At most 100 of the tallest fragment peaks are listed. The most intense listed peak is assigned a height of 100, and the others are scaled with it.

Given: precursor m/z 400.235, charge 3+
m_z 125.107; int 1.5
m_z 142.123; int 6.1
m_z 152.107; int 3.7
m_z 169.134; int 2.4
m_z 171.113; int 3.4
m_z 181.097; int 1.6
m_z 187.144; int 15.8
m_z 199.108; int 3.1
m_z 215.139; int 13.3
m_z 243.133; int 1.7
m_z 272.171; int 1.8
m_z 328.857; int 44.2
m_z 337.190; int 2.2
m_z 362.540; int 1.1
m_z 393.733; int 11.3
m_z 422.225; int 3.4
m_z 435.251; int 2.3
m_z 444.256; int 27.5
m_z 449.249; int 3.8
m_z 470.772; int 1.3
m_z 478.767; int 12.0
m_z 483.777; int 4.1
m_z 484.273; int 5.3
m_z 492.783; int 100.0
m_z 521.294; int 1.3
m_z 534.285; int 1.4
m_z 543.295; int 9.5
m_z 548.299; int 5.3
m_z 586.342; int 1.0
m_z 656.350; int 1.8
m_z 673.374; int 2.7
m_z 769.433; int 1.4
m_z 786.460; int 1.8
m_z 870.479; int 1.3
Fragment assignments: y2+ (272.171); y5+ (586.342); y6+ (673.374); y6++ (337.190); y7+ (786.460); y7++ (393.733); y8++ (444.256); y9++ (492.783); y9+++ (328.857); y10+++ (362.540); b2+ (215.139); y6-NH3+ (656.350); y7-NH3+ (769.433); y8-NH3+ (870.479); y8-H2O++ (435.251); y9-H2O++ (483.777); y9-NH3++ (484.273); a2+ (187.144); internal TP-CO (171.113); internal TP-H2O (181.097); internal TP (199.108)
Suggested sequence: LTPTLSSARPR
Match confidence: 99%
PTMs: none | Formula: C51H91N17O16 | Measured neutral mass: 1197.683 Da

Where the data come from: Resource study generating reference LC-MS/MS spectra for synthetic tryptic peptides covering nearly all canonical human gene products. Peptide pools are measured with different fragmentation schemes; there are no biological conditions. Experimental condition: run type: standard. Note that fragmentation was by HCD. Origin: chemical peptide synthesis.